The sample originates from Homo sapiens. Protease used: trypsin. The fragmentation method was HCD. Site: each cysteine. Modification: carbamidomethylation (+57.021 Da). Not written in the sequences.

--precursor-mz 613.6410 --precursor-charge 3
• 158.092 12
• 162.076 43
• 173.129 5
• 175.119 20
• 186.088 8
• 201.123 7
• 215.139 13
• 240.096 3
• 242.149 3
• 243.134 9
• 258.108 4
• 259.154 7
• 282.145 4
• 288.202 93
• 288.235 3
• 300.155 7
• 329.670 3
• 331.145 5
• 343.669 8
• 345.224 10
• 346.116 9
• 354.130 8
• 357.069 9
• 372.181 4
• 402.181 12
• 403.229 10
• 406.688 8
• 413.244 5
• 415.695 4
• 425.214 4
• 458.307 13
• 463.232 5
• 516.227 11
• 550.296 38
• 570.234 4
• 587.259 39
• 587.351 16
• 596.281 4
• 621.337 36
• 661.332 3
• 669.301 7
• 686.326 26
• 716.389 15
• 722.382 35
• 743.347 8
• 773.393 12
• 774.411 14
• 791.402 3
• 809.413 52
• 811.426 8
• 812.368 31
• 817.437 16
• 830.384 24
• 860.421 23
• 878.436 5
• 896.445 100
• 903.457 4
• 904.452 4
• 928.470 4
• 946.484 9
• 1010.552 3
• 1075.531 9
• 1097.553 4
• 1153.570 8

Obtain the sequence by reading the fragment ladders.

Precursor record: m/z 613.6410 | charge 3+ | neutral mass 1837.901 Da.

The y series goes from the C-terminus, and its starting value is water plus a proton (19.018):
y1 175.119: +156.101 = R
y2 288.202: +113.083 = L/I
y3 403.229: +115.027 = D
y4 550.296: +147.067 = F
y5 621.337: +71.041 = A
y6 722.382: +101.045 = T
y7 809.413: +87.031 = S
y8 896.445: +87.032 = S
y ion 1153.570: +257.125 = possibly A + W, or E + K
Delta mass, final y ion to intact peptide (MH+): 685.34 = a stretch of undetermined residues

Series: b; read from: N-terminus; start: a proton (1.007):
b ion 516.227: +515.220 = a stretch of undetermined residues
b ion 587.259: +71.032 = A
b ion 686.326: +99.067 = V
b ion 743.347: +57.021 = G
b ion 830.384: +87.037 = S

The complement of y 896.445 lies 113.09 from b 830.384: L/I

These steps get as far as <515.220>AVGSLSSTAFDLR, leaving the gaps open. L stands for leucine or isoleucine, which have the same mass.

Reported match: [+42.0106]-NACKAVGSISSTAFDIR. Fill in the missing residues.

- [+42.0106]-NAC[+57.0215]K: calculated 515.216, observed 515.220
Whole peptide: calculated 1837.899 Da, measured 1837.901.

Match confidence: 98%
Peak labels: y8 at 896.445, y2 at 288.202, y7 at 809.413, b5 at 587.259, y4 at 550.296, y5 at 621.337, y6 at 722.382, b8-H2O at 812.368, b6 at 686.326, b8 at 830.384, y1 at 175.119, y1-NH3 at 158.092, b4 at 516.227, y3 at 403.229, b6++ at 343.669, y11 at 1153.570, b7 at 743.347, b8-H2O++ at 406.688, int(SI) at 201.123, b6-NH3 at 669.301, int(SI-CO) at 173.129, b9-H2O++ at 463.232, y8-H2O at 878.436, b8++ at 415.695, b5-NH3 at 570.234, b7++ at 372.181, y7-H2O at 791.402